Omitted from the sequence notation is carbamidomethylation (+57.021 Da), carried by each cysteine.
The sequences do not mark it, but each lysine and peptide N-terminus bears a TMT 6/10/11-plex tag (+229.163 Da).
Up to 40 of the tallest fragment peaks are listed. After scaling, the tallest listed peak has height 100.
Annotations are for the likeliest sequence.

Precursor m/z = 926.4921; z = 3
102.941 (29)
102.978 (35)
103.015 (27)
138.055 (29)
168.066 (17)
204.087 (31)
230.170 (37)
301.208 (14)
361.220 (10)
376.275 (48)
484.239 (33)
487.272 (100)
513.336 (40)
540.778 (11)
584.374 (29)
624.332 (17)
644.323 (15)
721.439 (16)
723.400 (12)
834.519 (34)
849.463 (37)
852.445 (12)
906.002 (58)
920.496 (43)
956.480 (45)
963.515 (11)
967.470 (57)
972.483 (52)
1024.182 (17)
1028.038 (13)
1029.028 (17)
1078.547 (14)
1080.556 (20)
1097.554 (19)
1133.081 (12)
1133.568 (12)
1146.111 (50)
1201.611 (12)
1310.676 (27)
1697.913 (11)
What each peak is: y1+ (376.28), y2+ (513.34), y3+ (584.37), y4+ (721.44), y4++ (361.22), y5+ (834.52), y14+ (1697.91), y14++ (849.46), y15++ (906.00), y16++ (963.52), y17++ (1028.04), y19++ (1146.11), b1+ (301.21), b3+ (487.27), b4+ (624.33), b5+ (723.40), b6+ (852.45), b7+ (967.47), b7++ (484.24), b8+ (1080.56), b8++ (540.78), b17++ (972.48), b18++ (1029.03), b19++ (1097.55), b20++ (1133.08), b21++ (1201.61), p-H2O+++ (920.50), whole tag (230.17)
Rank 1: AADHVEDLPGALSTLSDLHAHK and a sodium ion in place of a proton (+21.982 Da), position not fixed by the fragments
Certainty: 90%
Neutral mass: 2776.454 Da

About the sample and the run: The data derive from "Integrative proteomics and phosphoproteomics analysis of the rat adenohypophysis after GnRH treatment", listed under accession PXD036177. Species: Rattus norvegicus. The study asks how gonadotropin-releasing hormone (GnRH) stimulation changes protein abundance and protein phosphorylation in the rat adenohypophysis, in relation to FSH synthesis and secretion. Male rats received a GnRH analog (gonadorelin) or served as negative controls, three pooled replicates per group. Samples were TMT-labelled, combined, fractionated by high-pH HPLC and analysed for the proteome and an IMAC-enriched phosphoproteome. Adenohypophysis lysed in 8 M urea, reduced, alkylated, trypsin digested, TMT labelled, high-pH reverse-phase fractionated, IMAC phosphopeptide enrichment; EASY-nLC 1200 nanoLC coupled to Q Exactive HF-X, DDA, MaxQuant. The sample: material: adenohypophysis; multiplexed conditions: negative control and GnRH (gonadorelin) treated. Proteolysis: trypsin. Fragmentation method: HCD.